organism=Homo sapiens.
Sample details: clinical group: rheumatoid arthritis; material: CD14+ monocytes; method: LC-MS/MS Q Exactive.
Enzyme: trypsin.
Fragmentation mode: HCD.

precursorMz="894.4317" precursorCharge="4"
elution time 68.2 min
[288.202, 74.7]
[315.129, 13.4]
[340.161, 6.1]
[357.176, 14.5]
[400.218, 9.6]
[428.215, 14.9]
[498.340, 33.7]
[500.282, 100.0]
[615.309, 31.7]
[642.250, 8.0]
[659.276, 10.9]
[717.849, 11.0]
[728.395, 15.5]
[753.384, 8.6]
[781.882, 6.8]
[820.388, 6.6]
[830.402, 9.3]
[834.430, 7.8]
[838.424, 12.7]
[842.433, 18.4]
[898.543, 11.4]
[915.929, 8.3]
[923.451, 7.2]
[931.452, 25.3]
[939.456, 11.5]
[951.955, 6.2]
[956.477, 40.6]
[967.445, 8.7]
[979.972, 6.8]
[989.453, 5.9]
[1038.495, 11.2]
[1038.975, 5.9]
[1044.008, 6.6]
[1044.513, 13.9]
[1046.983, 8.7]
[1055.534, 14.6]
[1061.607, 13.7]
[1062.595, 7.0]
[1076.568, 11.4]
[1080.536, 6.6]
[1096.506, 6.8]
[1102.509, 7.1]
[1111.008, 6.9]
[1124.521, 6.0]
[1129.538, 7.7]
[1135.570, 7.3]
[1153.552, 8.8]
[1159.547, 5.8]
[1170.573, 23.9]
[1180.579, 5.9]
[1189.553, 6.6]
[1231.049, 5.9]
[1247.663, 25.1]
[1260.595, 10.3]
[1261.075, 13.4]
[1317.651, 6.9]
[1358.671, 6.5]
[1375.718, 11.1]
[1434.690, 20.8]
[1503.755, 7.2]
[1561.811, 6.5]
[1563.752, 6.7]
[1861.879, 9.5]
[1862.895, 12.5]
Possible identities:
* ADIGAPSGFKHVSHVGWDPQNGFDVNNLDPDLR (confidence 90%)
Formula: C158H232N46O50
Error: -1.4 ppm
Matched intensity: 57%
Bond coverage: 15 of 32
Organism: Homo sapiens
Fragment ions:
| m/z | ion |
|---|---|
| 288.202 | y2 |
| 500.282 | y4 |
| 615.309 | y5 |
| 728.395 | y6 |
| 842.433 | y7 |
| 956.477 | y8 |
| 1170.573 | y10 |
| 1317.651 | y11 |
| 357.176 | b4 |
| 428.215 | b5 |
| 1503.755 | b15 |
| 1861.879 | b18 |
| 931.452 | b18 2+ |
| 979.972 | b19 2+ |
| 1044.008 | b20 2+ |
| 1129.538 | b22 2+ |
| 1260.595 | b24 2+ |
| 1096.506 | b31 3+ |
| 939.456 | y8-NH3 |
| 1153.552 | y10-NH3 |
| 1189.553 | y21-NH3 2+ |
| 400.218 | a5 |
| 340.161 | internal PQN |
| 659.276 | internal PQNGFD |
| 1044.513 | b20 2+ isotope |
| 1862.895 | b18 isotope |